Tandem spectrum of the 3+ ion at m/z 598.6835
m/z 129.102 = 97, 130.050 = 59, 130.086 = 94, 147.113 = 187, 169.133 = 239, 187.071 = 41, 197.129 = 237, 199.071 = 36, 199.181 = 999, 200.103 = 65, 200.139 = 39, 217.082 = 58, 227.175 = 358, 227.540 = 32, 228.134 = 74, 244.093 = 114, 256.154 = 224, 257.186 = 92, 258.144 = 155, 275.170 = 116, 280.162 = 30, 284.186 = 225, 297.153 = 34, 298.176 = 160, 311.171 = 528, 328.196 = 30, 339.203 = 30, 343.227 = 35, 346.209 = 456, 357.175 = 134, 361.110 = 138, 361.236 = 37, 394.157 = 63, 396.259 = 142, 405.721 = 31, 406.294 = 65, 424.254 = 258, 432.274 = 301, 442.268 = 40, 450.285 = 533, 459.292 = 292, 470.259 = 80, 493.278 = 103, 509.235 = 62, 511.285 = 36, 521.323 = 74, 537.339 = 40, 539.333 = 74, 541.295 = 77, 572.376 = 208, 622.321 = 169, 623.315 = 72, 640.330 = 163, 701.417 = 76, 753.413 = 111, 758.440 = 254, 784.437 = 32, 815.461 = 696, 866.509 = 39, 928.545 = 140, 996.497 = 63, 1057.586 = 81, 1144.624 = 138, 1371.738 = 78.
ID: IIPVNLSELGGELIAQK, 0.99
Modifications: none
Chemical formula: C81H140N20O25
Mass error: -0.7 ppm
Intensity explained: 68%
Cleavages seen: 14 of 16
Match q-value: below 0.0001
Measured neutral mass: 1793.029 Da
Order not shown by the fragments: P3-V4
Peak labels:
m/z 129.102 = 97 (y1-18), 130.050 = 59 (unknown), 130.086 = 94 (y1-17), 147.113 = 187 (y1), 169.133 = 239 (internal PV-28), 187.071 = 41 (internal GE), 197.129 = 237 (internal PV), 199.071 = 36 (internal SE-18), 199.181 = 999 (a2), 200.103 = 65 (internal AQ), 200.139 = 39 (internal NL-28), 217.082 = 58 (internal SE), 227.175 = 358 (b2), 227.540 = 32 (unknown), 228.134 = 74 (internal NL), 244.093 = 114 (internal GGE), 256.154 = 224 (unknown), 257.186 = 92 (unknown), 258.144 = 155 (y2-17), 275.170 = 116 (y2), 280.162 = 30 (unknown), 284.186 = 225 (unknown), 297.153 = 34 (unknown), 298.176 = 160 (unknown), 311.171 = 528 (internal PVN), 328.196 = 30 (y3-18), 339.203 = 30 (unknown), 343.227 = 35 (unknown), 346.209 = 456 (y3), 357.175 = 134 (internal ELGG), 361.110 = 138 (unknown), 361.236 = 37 (unknown), 394.157 = 63 (unknown), 396.259 = 142 (unknown), 405.721 = 31 (unknown), 406.294 = 65 (unknown), 424.254 = 258 (internal IPVN), 432.274 = 301 (unknown), 442.268 = 40 (y4-17), 450.285 = 533 (unknown), 459.292 = 292 (y4), 470.259 = 80 (unknown), 493.278 = 103 (unknown), 509.235 = 62 (unknown), 511.285 = 36 (internal PVNLS), 521.323 = 74 (unknown), 537.339 = 40 (b5), 539.333 = 74 (unknown), 541.295 = 77 (unknown), 572.376 = 208 (y5), 622.321 = 169 (unknown), 623.315 = 72 (unknown), 640.330 = 163 (internal PVNLSE), 701.417 = 76 (y6), 753.413 = 111 (unknown), 758.440 = 254 (y7), 784.437 = 32 (y15^2), 815.461 = 696 (y8), 866.509 = 39 (unknown), 928.545 = 140 (y9), 996.497 = 63 (unknown), 1057.586 = 81 (y10), 1144.624 = 138 (y11), 1371.738 = 78 (y13).

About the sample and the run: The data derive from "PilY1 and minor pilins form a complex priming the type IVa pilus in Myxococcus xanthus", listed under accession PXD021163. Origin (species): Myxococcus xanthus DK 1622. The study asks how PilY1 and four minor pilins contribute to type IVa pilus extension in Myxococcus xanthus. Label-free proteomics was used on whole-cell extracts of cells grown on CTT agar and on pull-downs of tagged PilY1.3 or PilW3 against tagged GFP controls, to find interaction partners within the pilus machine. The digest was prepared with trypsin. Instrument for these spectra: Q Exactive.